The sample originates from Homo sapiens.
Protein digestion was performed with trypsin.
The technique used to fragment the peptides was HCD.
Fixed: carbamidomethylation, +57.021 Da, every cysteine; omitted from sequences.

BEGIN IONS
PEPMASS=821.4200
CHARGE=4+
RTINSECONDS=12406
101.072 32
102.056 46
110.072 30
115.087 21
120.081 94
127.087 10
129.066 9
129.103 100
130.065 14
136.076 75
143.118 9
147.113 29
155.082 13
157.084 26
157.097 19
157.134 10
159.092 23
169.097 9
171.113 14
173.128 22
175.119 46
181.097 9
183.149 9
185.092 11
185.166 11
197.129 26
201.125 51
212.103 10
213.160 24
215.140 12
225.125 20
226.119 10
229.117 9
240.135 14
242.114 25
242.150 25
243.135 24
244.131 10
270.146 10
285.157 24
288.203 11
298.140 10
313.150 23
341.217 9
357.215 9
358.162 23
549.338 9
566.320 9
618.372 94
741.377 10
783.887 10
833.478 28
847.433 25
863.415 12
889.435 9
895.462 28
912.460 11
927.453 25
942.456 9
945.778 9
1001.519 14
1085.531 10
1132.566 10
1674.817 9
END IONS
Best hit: EKVSSIDLEIDSLSSLLDDM[Oxidation]TKNDPFKAR - 0.90
Bonds covered: 7 of 28; Protein: Zyxin (ZYX, Q15942); Position in protein: 139-167; Protein's organism: Homo sapiens; Order not fixed by the main ion series: E1-V3, S4-E9, I10-L13, S14-L16, L17-K22, N23-D24, P25-A28
Assigned peaks:
mz,ion
102.056,a1
120.081,immonium F
175.119,y1
240.135,b2-18
357.215,b3
358.162,internal DLE
618.372,y5
741.377,b7-18
783.887,y13(2+)
847.433,y7
895.462,y16-64(2+)
927.453,y16(2+)
1001.519,b9
1132.566,y20-18(2+)